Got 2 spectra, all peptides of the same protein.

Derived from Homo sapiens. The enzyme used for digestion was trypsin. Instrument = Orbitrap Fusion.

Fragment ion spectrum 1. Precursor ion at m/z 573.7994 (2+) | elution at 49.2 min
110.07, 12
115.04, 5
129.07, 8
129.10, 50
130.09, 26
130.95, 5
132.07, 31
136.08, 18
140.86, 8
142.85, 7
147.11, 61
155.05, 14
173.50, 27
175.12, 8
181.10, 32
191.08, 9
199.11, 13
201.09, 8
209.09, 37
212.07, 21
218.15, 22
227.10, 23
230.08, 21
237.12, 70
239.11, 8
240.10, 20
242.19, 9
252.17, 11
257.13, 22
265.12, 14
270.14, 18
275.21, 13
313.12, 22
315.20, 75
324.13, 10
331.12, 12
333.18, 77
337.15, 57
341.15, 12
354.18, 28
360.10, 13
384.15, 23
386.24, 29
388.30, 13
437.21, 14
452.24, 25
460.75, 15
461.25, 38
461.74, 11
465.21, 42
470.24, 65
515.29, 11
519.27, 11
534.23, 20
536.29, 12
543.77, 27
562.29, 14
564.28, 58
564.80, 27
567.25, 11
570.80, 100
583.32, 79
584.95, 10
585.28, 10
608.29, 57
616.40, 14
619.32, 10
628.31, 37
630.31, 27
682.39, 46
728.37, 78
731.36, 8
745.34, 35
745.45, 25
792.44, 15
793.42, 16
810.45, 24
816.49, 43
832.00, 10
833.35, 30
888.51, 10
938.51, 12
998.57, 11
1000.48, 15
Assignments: y_5 = 583.32, y_3 = 333.18, y_4 = 470.24, y_1 = 147.11, b_5 = 564.28, b_3 = 337.15, y_1-H2O = 129.10, y_6 = 682.39, b_4 = 465.21, y_8-NH3^2 = 461.25, b_2 = 209.09, a_2 = 181.10, internal-PQQ = 354.18, p-H2O^2 = 564.80, y_1-NH3 = 130.09, y_7 = 810.45, y_7-NH3 = 793.42, b_9 = 1000.48, y_8-H2O^2 = 460.75, y_7-H2O = 792.44, a_4 = 437.21, immonium H = 110.07, y_8 = 938.51, a_5 = 536.29, internal-HGE = 324.13, b_2-H2O = 191.08
Top hit: (pyro)-QPQQVIHGEK (confidence 99%)

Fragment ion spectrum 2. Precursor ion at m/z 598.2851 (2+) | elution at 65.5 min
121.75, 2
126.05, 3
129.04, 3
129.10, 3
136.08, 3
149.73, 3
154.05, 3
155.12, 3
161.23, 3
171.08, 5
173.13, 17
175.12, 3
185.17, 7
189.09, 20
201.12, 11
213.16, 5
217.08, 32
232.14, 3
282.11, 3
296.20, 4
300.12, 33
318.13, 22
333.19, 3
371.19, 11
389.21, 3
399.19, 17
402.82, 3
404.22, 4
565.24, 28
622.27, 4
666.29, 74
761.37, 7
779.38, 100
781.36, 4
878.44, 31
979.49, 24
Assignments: y_7 = 779.38, y_6 = 666.29, b_3-H2O = 300.12, b_2 = 217.08, y_8 = 878.44, y_5 = 565.24, y_9 = 979.49, b_3 = 318.13, a_2 = 189.09, internal-TV-CO = 173.13, b_4-H2O = 399.19, internal-TV = 201.12, y_7-H2O = 761.37, internal-VL-CO = 185.17, internal-VL = 213.16, y_4 = 404.22, y_2 = 232.14, y_3 = 333.19, y_1 = 175.12
Top hit: SETVLTC(cm)ATGR (confidence 99%)

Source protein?
Integrin alpha-3 (ITGA3, P26006).

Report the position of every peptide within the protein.
QPQQVIHGEK (412-421), SETVLTCATGR (898-908).

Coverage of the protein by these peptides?
Sequence coverage: 21/1051 residues, 2%.